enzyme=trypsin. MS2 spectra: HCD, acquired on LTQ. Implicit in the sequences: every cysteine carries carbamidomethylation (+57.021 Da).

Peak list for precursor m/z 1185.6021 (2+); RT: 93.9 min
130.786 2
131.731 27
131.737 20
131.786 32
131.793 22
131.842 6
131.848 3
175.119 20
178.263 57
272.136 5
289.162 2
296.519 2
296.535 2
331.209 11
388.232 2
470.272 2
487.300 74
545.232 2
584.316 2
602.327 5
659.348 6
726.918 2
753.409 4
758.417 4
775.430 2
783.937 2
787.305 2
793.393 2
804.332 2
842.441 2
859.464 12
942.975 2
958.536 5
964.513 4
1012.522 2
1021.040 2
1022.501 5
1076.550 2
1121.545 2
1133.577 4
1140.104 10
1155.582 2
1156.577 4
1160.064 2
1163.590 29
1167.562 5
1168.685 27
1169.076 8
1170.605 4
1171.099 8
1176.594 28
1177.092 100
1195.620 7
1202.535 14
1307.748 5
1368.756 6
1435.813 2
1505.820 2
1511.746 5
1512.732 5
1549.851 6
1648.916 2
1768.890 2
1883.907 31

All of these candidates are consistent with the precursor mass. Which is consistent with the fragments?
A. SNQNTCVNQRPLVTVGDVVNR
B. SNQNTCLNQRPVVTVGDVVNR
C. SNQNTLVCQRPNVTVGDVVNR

Which one? A, SNQNTCVNQRPLVTVGDVVNR.

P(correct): 99%
Fragment ions:
m/z 175.119: y1
m/z 272.136: y2-NH3
m/z 289.162: y2
m/z 388.232: y3
m/z 470.272: y4-NH3
m/z 487.300: y4
m/z 545.232: b5
m/z 584.316: y5-H2O
m/z 602.327: y5
m/z 659.348: y6
m/z 726.918: y13^2+
m/z 758.417: y7
m/z 775.430: y14-NH3^2+
m/z 783.937: y14^2+
m/z 787.305: b7-NH3
m/z 804.332: b7
m/z 842.441: y8-NH3
m/z 859.464: y8
m/z 958.536: y9
m/z 1012.522: y18-NH3^2+
m/z 1021.040: y18^2+
m/z 1076.550: y19-NH3^2+
m/z 1133.577: y20-NH3^2+
m/z 1176.594: precursor-H2O^2+
m/z 1177.092: precursor-NH3^2+
m/z 1202.535: b10
m/z 1307.748: y12-NH3
m/z 1435.813: y13-NH3
m/z 1511.746: b13
m/z 1549.851: y14-NH3
m/z 1648.916: y15-NH3
m/z 1768.890: b16
m/z 1883.907: b17